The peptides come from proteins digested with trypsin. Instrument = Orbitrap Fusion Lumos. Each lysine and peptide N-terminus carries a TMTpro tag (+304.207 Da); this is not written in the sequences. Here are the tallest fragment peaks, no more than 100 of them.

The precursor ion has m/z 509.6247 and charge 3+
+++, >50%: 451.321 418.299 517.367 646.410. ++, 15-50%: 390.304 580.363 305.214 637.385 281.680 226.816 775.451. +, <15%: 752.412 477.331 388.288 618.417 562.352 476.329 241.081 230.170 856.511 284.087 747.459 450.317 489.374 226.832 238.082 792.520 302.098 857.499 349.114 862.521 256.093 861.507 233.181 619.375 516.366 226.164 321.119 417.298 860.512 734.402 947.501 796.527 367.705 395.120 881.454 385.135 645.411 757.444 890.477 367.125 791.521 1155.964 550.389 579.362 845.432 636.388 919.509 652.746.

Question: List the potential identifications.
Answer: {"IVEEN[Deamidated]GEK": 0.99}

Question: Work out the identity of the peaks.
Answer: [(451.321, "y1"), (226.164, "y1(2+)"), (580.363, "y2"), (637.385, "y3"), (752.412, "y4"), (881.454, "y5"), (418.299, "b1"), (517.367, "b2"), (646.410, "b3"), (775.451, "b4"), (890.477, "b5"), (947.501, "b6"), (562.352, "y2-18"), (281.680, "y2-18(2+)"), (619.375, "y3-18"), (734.402, "y4-18"), (367.705, "y4-18(2+)"), (757.444, "b4-18"), (390.304, "a1"), (489.374, "a2"), (618.417, "a3"), (747.459, "a4"), (919.509, "a6"), (284.087, "internal EN[Deamidated]G-18"), (302.098, "internal EN[Deamidated]G"), (305.214, "intact tag")]

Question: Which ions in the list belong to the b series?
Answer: b1, b2, b3, b4, b5 and b6.

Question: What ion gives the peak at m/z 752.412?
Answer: mz=752.412; ion=y4; description=the last 4 residues (NGEK), charge 1+

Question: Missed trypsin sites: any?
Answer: No site was missed.

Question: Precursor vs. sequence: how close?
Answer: Theory gives m/z 509.6234; the error is then +2.5 ppm.